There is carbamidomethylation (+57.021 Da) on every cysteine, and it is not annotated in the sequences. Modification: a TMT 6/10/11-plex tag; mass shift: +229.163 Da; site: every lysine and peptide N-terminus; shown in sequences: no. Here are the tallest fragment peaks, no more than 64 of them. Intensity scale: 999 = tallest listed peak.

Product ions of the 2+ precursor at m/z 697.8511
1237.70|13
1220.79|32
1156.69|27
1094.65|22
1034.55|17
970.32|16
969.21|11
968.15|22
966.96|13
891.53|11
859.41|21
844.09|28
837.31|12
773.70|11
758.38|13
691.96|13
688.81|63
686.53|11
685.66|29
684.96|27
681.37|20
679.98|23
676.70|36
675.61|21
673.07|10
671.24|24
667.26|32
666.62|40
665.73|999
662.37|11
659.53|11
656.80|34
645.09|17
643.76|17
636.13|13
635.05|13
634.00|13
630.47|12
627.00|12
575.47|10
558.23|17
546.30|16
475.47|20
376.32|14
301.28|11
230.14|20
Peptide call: AWASLM[Oxidation]EADR
Assignment confidence: 90%
PTMs: oxidation on M6
Molecular formula: C57[13C]4H96N15[15N]O19S
Theoretical neutral mass: 1393.6863 Da
Precursor mass error: +1.0 ppm
Matched intensity: 6%
Bonds covered: 2 of 9
Organism: Paratrimastix pyriformis
Neutral mass: 1393.688 Da
Assignments: 688.81: prec-H2O^2; 1094.65: y9; 1220.79: b9

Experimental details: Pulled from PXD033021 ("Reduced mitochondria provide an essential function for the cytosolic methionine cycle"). Species sampled: Paratrimastix pyriformis. Conditions of this sample: material: cells; tmt channels: differential centrifugation subcellular fractions (LOPIT). Proteolysis was carried out with trypsin. Mass spectrometer: Orbitrap Fusion. Fragmentation method: CID. The fragment scans are low resolution (about ±0.5 m/z).